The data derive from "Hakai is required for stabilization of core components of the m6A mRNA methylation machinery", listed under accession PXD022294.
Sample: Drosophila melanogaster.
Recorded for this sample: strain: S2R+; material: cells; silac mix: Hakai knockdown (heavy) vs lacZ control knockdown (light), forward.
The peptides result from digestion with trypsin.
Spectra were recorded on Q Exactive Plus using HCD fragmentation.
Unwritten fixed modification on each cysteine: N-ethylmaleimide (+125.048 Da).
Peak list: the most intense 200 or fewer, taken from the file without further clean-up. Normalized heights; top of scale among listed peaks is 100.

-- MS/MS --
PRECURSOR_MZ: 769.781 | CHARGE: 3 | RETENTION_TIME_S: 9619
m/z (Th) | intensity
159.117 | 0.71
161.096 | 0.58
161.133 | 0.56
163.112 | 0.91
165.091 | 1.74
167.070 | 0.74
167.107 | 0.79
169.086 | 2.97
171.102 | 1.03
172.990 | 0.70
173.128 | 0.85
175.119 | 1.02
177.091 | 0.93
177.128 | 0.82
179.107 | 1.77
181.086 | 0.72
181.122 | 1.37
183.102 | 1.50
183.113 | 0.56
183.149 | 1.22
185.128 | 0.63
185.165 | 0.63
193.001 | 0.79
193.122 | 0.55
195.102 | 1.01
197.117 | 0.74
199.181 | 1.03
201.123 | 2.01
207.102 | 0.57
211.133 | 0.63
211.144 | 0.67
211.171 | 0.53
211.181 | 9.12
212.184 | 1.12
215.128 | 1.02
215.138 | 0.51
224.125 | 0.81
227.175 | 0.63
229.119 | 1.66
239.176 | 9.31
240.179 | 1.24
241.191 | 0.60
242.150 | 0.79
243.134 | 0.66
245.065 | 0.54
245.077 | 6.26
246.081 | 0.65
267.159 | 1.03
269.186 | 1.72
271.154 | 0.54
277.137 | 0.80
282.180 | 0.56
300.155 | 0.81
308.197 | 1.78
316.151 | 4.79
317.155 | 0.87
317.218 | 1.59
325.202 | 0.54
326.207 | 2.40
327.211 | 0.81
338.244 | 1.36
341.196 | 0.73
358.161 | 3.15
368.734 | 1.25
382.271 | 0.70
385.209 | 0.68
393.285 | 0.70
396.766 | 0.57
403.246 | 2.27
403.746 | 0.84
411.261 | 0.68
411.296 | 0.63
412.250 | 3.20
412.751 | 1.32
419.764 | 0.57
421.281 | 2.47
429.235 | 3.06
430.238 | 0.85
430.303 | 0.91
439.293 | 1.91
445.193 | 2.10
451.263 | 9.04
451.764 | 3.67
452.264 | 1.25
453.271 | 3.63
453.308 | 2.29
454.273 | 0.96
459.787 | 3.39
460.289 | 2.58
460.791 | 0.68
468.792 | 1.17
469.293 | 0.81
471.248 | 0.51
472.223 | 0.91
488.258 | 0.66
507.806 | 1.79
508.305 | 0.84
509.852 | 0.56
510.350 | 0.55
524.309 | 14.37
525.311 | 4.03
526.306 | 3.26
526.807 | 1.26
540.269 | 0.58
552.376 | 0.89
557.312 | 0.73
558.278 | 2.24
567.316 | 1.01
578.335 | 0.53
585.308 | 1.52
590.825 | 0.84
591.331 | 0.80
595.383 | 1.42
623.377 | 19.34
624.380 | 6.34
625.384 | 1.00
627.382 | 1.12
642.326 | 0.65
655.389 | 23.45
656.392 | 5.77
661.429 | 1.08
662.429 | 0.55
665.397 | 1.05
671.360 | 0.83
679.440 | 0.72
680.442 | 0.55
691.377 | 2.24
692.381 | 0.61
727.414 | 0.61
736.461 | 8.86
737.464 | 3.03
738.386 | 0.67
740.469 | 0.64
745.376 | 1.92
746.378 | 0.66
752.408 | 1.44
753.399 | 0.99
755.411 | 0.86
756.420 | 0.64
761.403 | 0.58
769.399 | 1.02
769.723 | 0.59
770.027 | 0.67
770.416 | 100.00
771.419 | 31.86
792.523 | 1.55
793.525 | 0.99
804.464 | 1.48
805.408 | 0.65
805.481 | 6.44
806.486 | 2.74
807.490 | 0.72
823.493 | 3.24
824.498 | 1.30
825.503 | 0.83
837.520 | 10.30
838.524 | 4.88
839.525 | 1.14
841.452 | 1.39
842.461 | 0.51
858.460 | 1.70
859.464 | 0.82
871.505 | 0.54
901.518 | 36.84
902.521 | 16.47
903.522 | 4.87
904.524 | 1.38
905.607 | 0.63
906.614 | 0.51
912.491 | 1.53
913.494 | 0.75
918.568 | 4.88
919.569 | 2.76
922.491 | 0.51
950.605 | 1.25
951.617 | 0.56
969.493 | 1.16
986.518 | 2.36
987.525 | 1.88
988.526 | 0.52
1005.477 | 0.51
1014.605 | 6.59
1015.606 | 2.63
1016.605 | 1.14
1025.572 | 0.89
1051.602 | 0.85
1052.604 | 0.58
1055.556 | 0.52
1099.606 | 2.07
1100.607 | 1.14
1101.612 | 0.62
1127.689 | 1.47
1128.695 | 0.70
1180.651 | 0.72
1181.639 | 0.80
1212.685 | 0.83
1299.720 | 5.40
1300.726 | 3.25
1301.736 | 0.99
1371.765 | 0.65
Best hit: (+26.02)-IVVDAVLSLDELLPLNM(+15.99)IGIK
Match confidence: fairly high, 90%
Modified residues: an acetaldehyde adduct on the N-terminus and oxidation on M17; Monoisotopic mass: 2306.3171 Da; Explained intensity: 47%; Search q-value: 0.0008; Protein match: T-complex protein 1 subunit eta (CCT7, Q9VHL2); Protein positions: 177-197; Taxon: Drosophila melanogaster
Annotation: 173.128 [int LS-CO], 183.113 [int LS-H2O], 183.149 [int LP-CO], 199.181 [int LL-CO], 201.123 [int LS], 211.144 [int LP], 211.181 [a2], 212.184 [a2 isotope], 215.138 [int EL-CO], 227.175 [int LL], 229.119 [int LD], 239.176 [b2], 240.179 [b2 isotope], 243.134 [int EL], 245.077 [int DE], 246.081 [int DE isotope], 316.151 [int SLD], 317.155 [int SLD isotope], 317.218 [y3], 338.244 [b3], 358.161 [int LDE], 385.209 [int VVDA], 429.235 [int LSLD], 430.238 [int LSLD isotope], 430.303 [y4], 445.193 [int SLDE], 451.263 [y8++], 451.764 [y8++ isotope], 452.264 [y8++ 2nd isotope], 453.271 [b4], 454.273 [b4 isotope], 471.248 [int LDEL], 472.223 [int PLNM(+15.99)], 488.258 [int LNM(+15.99)I], 507.806 [y9++], 508.305 [y9++ isotope], 524.309 [b5], 525.311 [b5 isotope], 585.308 [int PLNM(+15.99)I], 595.383 [a6], 623.377 [b6], 624.380 [b6 isotope], 625.384 [b6 2nd isotope], 627.382 [y6-CH4SO], 642.326 [int PLNM(+15.99)IG], 691.377 [y6], 692.381 [y6 isotope], 736.461 [b7], 737.464 [b7 isotope], 740.469 [y7-CH4SO], 804.464 [y7], 805.481 [b8-H2O], 806.486 [b8-H2O isotope], 807.490 [b8-H2O 2nd isotope], 823.493 [b8], 824.498 [b8 isotope], 825.503 [b8 2nd isotope], 837.520 [y8-CH4SO], 838.524 [y8-CH4SO isotope], 839.525 [y8-CH4SO 2nd isotope], 901.518 [y8], 902.521 [y8 isotope], 903.522 [y8 2nd isotope], 904.524 [y8 3rd isotope], 918.568 [b9-H2O], 919.569 [b9-H2O isotope], 950.605 [y9-CH4SO], 951.617 [y9-CH4SO isotope], 1014.605 [y9], 1015.606 [y9 isotope], 1016.605 [y9 2nd isotope], 1051.602 [b10], 1052.604 [b10 isotope], 1127.689 [y10], 1128.695 [y10 isotope], 1180.651 [b11], 1371.765 [y12]